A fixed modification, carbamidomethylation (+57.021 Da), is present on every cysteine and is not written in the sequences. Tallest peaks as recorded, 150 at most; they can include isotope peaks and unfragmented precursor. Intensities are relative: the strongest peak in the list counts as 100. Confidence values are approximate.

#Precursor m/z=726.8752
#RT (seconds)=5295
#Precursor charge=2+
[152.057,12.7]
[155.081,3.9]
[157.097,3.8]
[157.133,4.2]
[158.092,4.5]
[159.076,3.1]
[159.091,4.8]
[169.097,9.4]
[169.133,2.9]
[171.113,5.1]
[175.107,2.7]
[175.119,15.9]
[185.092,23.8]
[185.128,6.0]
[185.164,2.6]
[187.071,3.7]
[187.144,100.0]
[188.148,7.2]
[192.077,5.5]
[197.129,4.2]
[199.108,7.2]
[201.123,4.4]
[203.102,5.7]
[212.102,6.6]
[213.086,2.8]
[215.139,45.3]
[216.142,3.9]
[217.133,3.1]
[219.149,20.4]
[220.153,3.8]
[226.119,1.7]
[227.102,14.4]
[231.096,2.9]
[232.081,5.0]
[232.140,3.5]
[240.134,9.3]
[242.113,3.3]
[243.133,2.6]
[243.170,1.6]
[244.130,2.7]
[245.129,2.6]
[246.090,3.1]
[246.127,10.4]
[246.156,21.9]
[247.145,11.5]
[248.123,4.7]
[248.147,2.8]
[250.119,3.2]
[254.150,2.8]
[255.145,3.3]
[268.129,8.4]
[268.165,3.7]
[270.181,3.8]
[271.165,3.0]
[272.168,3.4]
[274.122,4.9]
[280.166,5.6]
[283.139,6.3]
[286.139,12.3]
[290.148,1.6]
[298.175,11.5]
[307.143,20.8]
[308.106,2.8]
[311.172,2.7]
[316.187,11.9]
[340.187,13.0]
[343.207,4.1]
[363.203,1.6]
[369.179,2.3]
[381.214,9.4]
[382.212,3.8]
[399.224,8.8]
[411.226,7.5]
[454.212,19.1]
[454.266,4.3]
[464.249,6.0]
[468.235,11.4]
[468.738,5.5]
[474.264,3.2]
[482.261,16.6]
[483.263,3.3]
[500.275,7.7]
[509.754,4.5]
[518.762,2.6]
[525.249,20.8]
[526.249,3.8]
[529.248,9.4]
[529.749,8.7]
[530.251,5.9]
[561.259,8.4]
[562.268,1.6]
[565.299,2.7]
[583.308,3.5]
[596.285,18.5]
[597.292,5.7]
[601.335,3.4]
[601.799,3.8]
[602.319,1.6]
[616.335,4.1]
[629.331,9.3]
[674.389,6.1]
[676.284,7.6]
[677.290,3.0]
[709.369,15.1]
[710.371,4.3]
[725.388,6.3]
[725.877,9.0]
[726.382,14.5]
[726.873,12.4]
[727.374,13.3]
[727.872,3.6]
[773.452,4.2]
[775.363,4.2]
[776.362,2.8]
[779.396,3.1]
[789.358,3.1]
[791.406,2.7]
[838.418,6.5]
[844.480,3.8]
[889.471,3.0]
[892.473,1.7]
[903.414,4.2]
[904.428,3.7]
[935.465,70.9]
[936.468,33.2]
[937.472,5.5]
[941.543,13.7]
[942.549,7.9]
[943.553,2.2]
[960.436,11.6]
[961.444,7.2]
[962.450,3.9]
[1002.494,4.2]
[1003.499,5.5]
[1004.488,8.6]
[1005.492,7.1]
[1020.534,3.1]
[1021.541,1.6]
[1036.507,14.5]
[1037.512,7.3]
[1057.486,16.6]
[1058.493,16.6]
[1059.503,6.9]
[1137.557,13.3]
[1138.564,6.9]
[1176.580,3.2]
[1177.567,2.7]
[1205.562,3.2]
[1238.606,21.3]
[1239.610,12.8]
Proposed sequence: TLTTTPELAAFCK
Conf.: very strong, 99%
Mods: only the fixed ones
Molecular formula: C64H105N15O21S
Calculated mass: 1451.7330 Da
Bonds covered: 10 of 12
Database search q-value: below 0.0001
Neutral mass: 1451.736 Da
Fragment annotation:
307.14 y2 +CK
454.21 y3 +F
525.25 y4 +A
596.29 y5 +A
709.37 y6 +L
838.42 y7 +E
935.47 y8 +P
468.24 y8^2
1036.51 y9 +T
518.76 y9^2
1137.56 y10 +T
1238.61 y11 +T
215.14 b2 +TL
316.19 b3 +T
509.75 y9-18^2
197.13 b2-18
298.18 b3-18
399.22 b4-18
500.28 b5-18
187.14 a2
726.87 p^2
157.13 int. LA-28
171.11 int. TP-28
175.11 int. TT-28
185.09 int. TT-18
185.13 int. LA
199.11 int. TP
203.10 int. TT
227.10 int. PE
243.13 int. EL
290.15 int. AAF
308.11 int. FC
340.19 int. PEL
411.23 int. PELA
482.26 int. PELAA
629.33 int. PELAAF
188.15 a2+i
216.14 b2+i
468.74 y8^2+i
483.26 int. PELAA+i
526.25 y4+i
597.29 y5+i
710.37 y6+i
727.37 p^2+i
727.87 p^2+2i
936.47 y8+i
937.47 y8+2i
1037.51 y9+i
1138.56 y10+i
1239.61 y11+i

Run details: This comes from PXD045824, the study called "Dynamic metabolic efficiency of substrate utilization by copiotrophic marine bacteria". The study's record names Alteromonas macleodii and Ruegeria pomeroyi DSS-3. Experimental condition: strain: DSS-3; material: cells; medium: glucose + acetate. Proteins were subjected to digestion with trypsin. The peptides were measured on Orbitrap Fusion.